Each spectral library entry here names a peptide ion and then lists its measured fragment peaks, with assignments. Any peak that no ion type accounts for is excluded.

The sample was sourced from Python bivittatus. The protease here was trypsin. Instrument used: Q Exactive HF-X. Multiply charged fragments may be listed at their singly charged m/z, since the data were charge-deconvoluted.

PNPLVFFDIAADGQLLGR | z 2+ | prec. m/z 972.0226
1422.74 : 100 [y13]
212.10 : 65 [b2]
643.39 : 60 [y6]
1275.67 : 49 [y12]
1521.81 : 40 [y14]
1013.57 : 38 [y10]
211.14 : 35 [internal-PL]
1128.60 : 35 [y11]
900.49 : 32 [y9]
422.24 : 27 [b4]
310.21 : 26 [internal-PLV]
309.16 : 21 [b3]
183.15 : 20 [internal-PL-CO]
829.45 : 17 [y8]
405.21 : 17 [b4-NH3]
1731.94 : 16 [y16]
394.25 : 13 [a4]
504.28 : 10 [b5-NH3]
758.42 : 9 [y7]
184.11 : 8 [a2]
521.31 : 8 [b5]
325.19 : 8 [internal-NPL]
719.38 : 7 [internal-PLVFFD]
457.28 : 7 [internal-PLVF]
232.14 : 6 [y2]
175.12 : 5 [y1]
1634.89 : 5 [y15]
120.08 : 5 [imm(F)]
493.31 : 4 [a5]
345.22 : 4 [y3]
410.17 : 3 [internal-FFD]
195.08 : 3 [b2-NH3]
668.38 : 3 [b6]
292.13 : 2 [b3-NH3]
930.47 : 2 [b8]
651.35 : 2 [b6-NH3]
1111.58 : 2 [y11-NH3]
458.31 : 2 [y4]
424.26 : 2 [internal-NPLV]
Est. probability: 98%